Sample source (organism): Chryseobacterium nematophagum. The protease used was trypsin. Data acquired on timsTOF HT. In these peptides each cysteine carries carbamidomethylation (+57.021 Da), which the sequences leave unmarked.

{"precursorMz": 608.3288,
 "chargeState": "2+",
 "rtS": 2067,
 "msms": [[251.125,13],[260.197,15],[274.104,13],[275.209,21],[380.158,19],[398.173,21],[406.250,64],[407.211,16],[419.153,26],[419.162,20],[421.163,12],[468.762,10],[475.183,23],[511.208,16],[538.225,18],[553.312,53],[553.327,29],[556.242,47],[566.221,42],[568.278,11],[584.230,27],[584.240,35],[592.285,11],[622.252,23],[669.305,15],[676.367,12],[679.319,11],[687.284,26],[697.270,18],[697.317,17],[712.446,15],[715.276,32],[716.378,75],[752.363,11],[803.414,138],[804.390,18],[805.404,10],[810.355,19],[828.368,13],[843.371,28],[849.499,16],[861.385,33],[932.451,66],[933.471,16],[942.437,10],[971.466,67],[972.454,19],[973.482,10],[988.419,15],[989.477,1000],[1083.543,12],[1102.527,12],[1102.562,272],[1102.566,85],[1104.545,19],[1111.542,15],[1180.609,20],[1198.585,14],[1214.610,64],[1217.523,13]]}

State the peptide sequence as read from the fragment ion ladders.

The 2+ precursor at m/z 608.3288 corresponds to a neutral mass of 1214.643 Da.

y series, C-terminal end first, starting from the mass of water plus a proton (19.018):
y2 275.209: +256.191 = a gap consistent with K + K
y3 406.250: +131.041 = M
y4 553.312: +147.062 = F
y5 716.378: +163.066 = Y
y6 803.414: +87.036 = S
y7 932.451: +129.037 = E
y8 989.477: +57.026 = G
y9 1102.562: +113.085 = L/I
From the last y ion to the whole peptide (MH+): 113.09 = L/I

Together the steps give LLGESYFM[256.191], with each open stretch written as its mass. L is written for L/I.

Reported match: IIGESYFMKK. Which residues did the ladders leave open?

KK weighs 256.190, for the gap of 256.191.
Its calculated mass is 1214.637 Da, and the precursor gives 1214.643.

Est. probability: 99%
Fragment ions: int(GES) at 274.104 | y2 at 275.209 | int(SYF-H2O) at 380.158 | int(SYF) at 398.173 | y3 at 406.250 | int(FMK) at 407.211 | y4 at 553.312 | y5 at 716.378 | y6 at 803.414 | y7 at 932.451 | y8-H2O at 971.466 | y8-NH3 at 972.454 | y8 at 989.477 | y9 at 1102.562